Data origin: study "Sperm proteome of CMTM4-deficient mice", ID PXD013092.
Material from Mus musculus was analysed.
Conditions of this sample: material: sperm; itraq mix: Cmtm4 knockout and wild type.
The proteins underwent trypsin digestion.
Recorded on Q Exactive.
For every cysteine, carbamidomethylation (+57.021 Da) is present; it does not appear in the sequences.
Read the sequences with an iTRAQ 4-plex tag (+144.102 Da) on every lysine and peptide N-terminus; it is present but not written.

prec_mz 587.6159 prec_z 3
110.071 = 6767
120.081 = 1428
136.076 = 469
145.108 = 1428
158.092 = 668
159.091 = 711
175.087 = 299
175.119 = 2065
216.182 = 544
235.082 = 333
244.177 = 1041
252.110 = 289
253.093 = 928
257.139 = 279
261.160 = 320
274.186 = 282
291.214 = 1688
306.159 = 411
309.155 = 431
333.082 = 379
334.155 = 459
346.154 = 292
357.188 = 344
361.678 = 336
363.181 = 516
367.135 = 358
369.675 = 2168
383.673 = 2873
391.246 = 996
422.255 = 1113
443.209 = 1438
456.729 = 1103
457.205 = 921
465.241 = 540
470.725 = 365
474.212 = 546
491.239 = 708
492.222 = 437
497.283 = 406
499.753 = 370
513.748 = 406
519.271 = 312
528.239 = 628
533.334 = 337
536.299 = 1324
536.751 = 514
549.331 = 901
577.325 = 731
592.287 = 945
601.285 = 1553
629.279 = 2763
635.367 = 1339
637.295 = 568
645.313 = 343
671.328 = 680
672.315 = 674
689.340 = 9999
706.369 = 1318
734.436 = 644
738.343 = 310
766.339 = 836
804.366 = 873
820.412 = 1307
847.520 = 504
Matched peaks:
175.119 y1+
306.159 y2+
363.181 y3+
491.239 y4+
592.287 y5+
689.340 y6+
804.366 y7+
528.239 y9++
244.177 b1+
391.246 b2+
577.325 b3+
706.369 b4+
820.412 b5+
536.751 b7++
158.092 y1-NH3+
346.154 y3-NH3+
474.212 y4-NH3+
671.328 y6-H2O+
672.315 y6-NH3+
470.725 b6-NH3++
216.182 a1+
549.331 a3+
252.110 internal NH
253.093 internal HD
334.155 internal FW
367.135 internal NHD
110.071 H immonium
120.081 F immonium
159.091 W immonium
145.108 intact tag
Peptide: VFWENHDPTQGMR
Chance of being right: 0.99
Close rivals: n/a
Formula: C75[13C]3H113N22[15N]O22S | Explained intensity: 58% | Bond coverage: 12 of 12 | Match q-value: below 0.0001 | Source protein: Mitochondrial peptide methionine sulfoxide reductase (Msra, Q9D6Y7) | Protein positions: 134-146 | Organism: Mus musculus | Stretches of unproven order: none